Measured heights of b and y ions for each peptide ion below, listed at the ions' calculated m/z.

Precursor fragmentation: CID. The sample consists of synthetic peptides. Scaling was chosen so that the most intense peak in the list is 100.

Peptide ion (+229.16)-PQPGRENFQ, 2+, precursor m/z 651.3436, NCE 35
294.145 8 y2
383.232 14 b5++
447.753 18 b6++
455.282 100 b2
488.236 3 y8++
504.775 54 b7++
537.230 5 y4
552.334 4 b3
578.309 95 b8++
609.356 9 b4
693.331 2 y5
750.353 6 y6
765.457 6 b5
847.406 95 y7
894.500 3 b6
975.464 7 y8
1008.542 6 b7
1155.611 11 b8

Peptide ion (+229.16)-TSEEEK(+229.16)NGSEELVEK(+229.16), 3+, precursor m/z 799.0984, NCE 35
331.218 2 b1
359.239 2 y4++
376.276 31 y1
488.282 2 y6++
505.318 69 y2
560.308 1 y8++
581.821 17 b6++
604.387 68 y3
617.330 2 y9++
638.843 20 b7++
667.354 27 b8++
676.335 3 b4
710.870 25 b9++
717.471 43 y4
775.391 61 b10++
839.912 100 b11++
846.513 29 y5
896.454 79 b12++
945.988 44 b13++
975.556 16 y6
1010.510 39 b14++
1062.588 9 y7
1119.609 47 y8
1162.636 7 b6
1233.652 7 y9
1276.678 3 b7
1333.700 2 b8
1420.732 2 b9
1549.775 1 b10

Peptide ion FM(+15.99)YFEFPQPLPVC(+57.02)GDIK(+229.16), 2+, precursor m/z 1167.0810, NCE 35
376.276 64 y1
458.174 11 b3
489.360 18 y2
565.826 10 y8++
604.387 5 y3
605.243 8 b4
614.352 8 y9++
661.408 6 y4
678.381 7 y10++
734.285 72 b5
800.442 18 y12++
821.439 10 y5
881.354 25 b6
920.507 54 y6
938.497 29 y14++
978.407 41 b7
1017.560 43 y7
1020.029 100 y15++
1093.547 53 y16++
1106.465 60 b8
1130.644 75 y8
1203.518 25 b9
1227.697 12 y9
1316.602 21 b10
1355.755 21 y10
1413.655 25 b11
1452.808 8 y11
1512.723 8 b12
1599.877 18 y12
1672.754 6 b13
1728.919 10 y13
1729.775 6 b14
1844.802 17 b15
1875.988 9 y14
1957.886 24 b16

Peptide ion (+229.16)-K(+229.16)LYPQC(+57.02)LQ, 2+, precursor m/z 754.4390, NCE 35
260.160 2 y2
420.191 6 y3
480.818 1 b4++
544.847 25 b5++
548.250 1 y4
587.428 23 b1
624.862 80 b6++
645.302 40 y5
681.404 100 b7++
700.512 26 b2
808.366 9 y6
863.576 83 b3
921.450 2 y7
1088.687 14 b5
1248.718 4 b6
1361.802 5 b7

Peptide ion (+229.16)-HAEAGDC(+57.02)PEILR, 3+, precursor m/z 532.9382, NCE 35
175.119 4 y1
219.637 1 b2++
284.158 14 b3++
288.203 8 y2
314.195 24 y5++
319.677 19 b4++
348.187 14 b5++
367.229 9 b1
394.210 23 y6++
401.287 10 y3
405.701 44 b6++
438.266 7 b2
451.724 4 y7++
480.234 4 y8++
485.716 63 b7++
515.753 13 y9++
567.309 17 b3
598.764 9 b9++
615.793 1 y11++
627.382 100 y5
638.346 13 b4
655.306 8 b10++
695.367 7 b5
711.848 3 b11++
787.413 18 y6
810.394 19 b6
902.440 5 y7
959.461 7 y8
970.425 10 b7
1030.499 3 y9

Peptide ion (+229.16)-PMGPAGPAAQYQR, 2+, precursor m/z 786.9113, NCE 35
303.178 3 y2
327.223 2 b1
445.728 2 y8++
458.263 57 b2
466.241 8 y3
515.285 79 b3
558.283 1 y11++
594.299 10 y4
612.338 8 b4
665.337 19 y5
683.375 50 b5
736.374 44 y6
740.396 61 b6
833.426 35 y7
837.449 1 b7
890.448 57 y8
908.486 33 b8
961.485 8 y9
979.523 37 b9
1058.538 100 y10
1107.582 47 b10
1115.559 98 y11
1246.600 22 y12
1270.645 13 b11
1398.704 35 b12

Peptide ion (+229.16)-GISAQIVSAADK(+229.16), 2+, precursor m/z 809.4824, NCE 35
287.192 12 b1
376.276 100 y1
400.276 19 b2
487.308 20 b3
491.303 15 y2
530.814 7 y8++
558.345 20 b4
562.340 22 y3
633.377 20 y4
686.403 74 b5
720.409 61 y5
799.488 30 b6
819.477 41 y6
898.556 53 b7
932.561 31 y7
985.588 20 b8
1056.625 11 b9
1060.620 17 y8
1127.662 15 b10
1131.657 13 y9
1218.689 29 y10
1242.689 78 b11
1331.773 4 y11

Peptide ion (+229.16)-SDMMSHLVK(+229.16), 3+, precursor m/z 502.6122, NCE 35
363.247 12 y4++
376.276 36 y1
406.763 5 y5++
432.229 17 b2
459.704 65 b6++
472.283 1 y6++
475.344 100 y2
516.246 37 b7++
537.804 13 y7++
563.270 5 b3
565.780 13 b8++
588.428 43 y3
694.310 11 b4
725.487 2 y4
781.342 29 b5
918.401 4 b6

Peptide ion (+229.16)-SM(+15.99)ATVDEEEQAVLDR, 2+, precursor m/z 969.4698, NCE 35
701.394 20 y6
830.437 20 y7
850.418 60 b6
1088.522 100 y9
1203.549 40 y10
1763.821 40 b14

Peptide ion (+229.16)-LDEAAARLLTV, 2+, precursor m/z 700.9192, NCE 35
219.134 2 y2
343.254 19 b1
458.281 100 b2
478.772 42 b7++
535.314 20 b8++
587.324 36 b3
591.856 54 b9++
601.403 10 y5
642.380 41 b10++
658.361 24 b4
672.440 29 y6
729.398 32 b5
743.477 12 y7
800.435 15 b6
814.515 42 y8
943.557 97 y9
1058.584 37 y10
1182.704 5 b9